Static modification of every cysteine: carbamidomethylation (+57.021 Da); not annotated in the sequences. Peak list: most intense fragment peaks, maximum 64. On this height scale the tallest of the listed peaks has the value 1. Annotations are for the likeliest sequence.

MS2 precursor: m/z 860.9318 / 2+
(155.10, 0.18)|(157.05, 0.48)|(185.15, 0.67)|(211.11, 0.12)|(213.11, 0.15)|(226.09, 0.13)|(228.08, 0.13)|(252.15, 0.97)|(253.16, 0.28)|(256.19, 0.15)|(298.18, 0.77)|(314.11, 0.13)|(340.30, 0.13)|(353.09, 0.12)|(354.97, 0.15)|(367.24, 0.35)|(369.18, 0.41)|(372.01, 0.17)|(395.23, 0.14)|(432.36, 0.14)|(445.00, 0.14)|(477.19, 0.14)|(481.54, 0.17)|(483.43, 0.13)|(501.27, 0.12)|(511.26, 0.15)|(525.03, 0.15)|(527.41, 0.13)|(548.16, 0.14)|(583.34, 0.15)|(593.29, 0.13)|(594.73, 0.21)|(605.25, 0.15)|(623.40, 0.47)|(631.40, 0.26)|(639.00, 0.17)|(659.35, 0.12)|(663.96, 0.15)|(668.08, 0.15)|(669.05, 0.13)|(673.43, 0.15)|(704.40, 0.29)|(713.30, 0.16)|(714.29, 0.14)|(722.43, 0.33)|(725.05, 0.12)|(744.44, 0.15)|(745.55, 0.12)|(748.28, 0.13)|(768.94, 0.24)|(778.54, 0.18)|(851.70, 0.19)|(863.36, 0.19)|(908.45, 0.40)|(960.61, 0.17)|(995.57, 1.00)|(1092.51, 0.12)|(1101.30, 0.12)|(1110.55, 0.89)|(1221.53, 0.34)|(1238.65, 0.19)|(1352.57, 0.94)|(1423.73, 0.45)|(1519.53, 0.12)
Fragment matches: 155.10 y1, 252.15 y2, 367.24 y3, 623.40 y5, 722.43 y6, 908.45 y8, 995.57 y9, 1110.55 y10, 1238.65 y11, 1352.57 y12, 1423.73 y13, 768.94 y14^2+, 185.15 b2, 298.18 b3, 369.18 b4, 483.43 b5, 477.19 y4-H2O, 605.25 y5-H2O, 704.40 y6-H2O, 1092.51 y10-H2O, 593.29 b6-H2O, 157.05 a2, 583.34 a6
ID: ALLANQDSGEVQQDPK(+8.01)
Reliability: very strong, 99%
Intensity explained: 61%; Cleavages seen: 12 of 15; Protein: Serine--tRNA ligase, mitochondrial (SARS2, Q9NP81); Location: 119-134; Taxon: Homo sapiens

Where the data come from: Sample origin: Homo sapiens. The study maps the human mitochondrial TOM complex interactome and identifies TRABD as a new interactor. In this dataset, HEK293 cells were treated with TRABD siRNA or non-targeting siRNA, SILAC labelled, and lysates were mixed to measure the effect of TRABD knockdown on the cellular proteome, in four biological replicates with a label switch. The protein sample was treated with trypsin for digestion. Setup: Orbitrap Ascend, HCD. Fragments were measured at unit resolution, so match them within 0.5 m/z.